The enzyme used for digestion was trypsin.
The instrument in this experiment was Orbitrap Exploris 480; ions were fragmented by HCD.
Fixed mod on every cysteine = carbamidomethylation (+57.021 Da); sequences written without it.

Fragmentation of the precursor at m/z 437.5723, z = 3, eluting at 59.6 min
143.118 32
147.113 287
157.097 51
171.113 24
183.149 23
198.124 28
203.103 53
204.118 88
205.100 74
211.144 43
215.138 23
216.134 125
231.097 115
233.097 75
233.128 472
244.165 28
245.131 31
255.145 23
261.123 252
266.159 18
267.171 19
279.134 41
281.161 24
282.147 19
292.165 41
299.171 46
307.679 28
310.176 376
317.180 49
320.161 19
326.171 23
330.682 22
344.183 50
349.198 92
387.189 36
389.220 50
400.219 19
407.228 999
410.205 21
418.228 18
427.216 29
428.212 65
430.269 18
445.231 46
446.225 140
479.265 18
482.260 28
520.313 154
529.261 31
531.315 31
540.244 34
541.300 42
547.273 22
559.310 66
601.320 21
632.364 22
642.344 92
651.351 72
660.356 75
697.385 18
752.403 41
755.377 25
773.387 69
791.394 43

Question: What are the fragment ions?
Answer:
407.228  y3
233.128  int PY-CO
310.176  y2
147.113  y1
261.123  int PY
520.313  y4
446.225  b4
216.134  b2
231.097  int TE
642.344  b6-H2O
204.118  y3^2+
233.097  int TM
660.356  b6
205.100  int TM-CO
651.351  y5
773.387  b7-H2O
559.310  b5
428.212  b4-H2O
203.103  int TE-CO
344.183  int TEL
389.220  y3-H2O
317.180  b3
445.231  int TELT
299.171  b3-H2O
791.394  b7
211.144  int IP
541.300  b5-H2O
752.403  y6
292.165  y2-H2O
245.131  int MI
531.315  a5
198.124  b2-H2O
183.149  int IP-CO
215.138  int LT
326.171  int TEL-H2O
330.682  b6^2+
632.364  a6
418.228  a4

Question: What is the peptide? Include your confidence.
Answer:
- SKTELTMIPYK, probability 99%